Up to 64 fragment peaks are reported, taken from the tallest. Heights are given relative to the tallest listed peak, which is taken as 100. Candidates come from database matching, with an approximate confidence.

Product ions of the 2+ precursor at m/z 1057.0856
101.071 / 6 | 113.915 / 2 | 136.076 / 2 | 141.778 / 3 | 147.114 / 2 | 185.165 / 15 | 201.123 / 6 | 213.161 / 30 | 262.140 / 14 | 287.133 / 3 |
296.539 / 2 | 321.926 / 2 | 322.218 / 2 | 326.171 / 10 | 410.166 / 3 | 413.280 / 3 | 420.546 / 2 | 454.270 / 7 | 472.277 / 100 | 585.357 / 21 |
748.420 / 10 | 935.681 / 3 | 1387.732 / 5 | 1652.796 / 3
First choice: VLVTGQQGQNNLLYLPLDK 90%
Chemical formula: C95H157N25O29
Mass error: -0.6 ppm
Explained intensity: 91%
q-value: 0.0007
Matched peaks: 472.277 [y(4)+], 213.161 [b(2)+], 585.357 [y(5)+], 185.165 [a(2)+], 262.140 [y(2)+], 326.171 [int(PLD)], 748.420 [y(6)+], 454.270 [y(4)-H2O+], 201.123 [int(VT)], 101.071 [Imm-Q], 1387.732 [y(12)+], 287.133 [int(TGQ)], 413.280 [b(4)+], 147.114 [y(1)+], 136.076 [Imm-Y]

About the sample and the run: The digest was prepared with trypsin. Acquisition instrument: Orbitrap Fusion. The peak lists were processed by MaxQuant, which moves fragments of known charge to their 1+ m/z.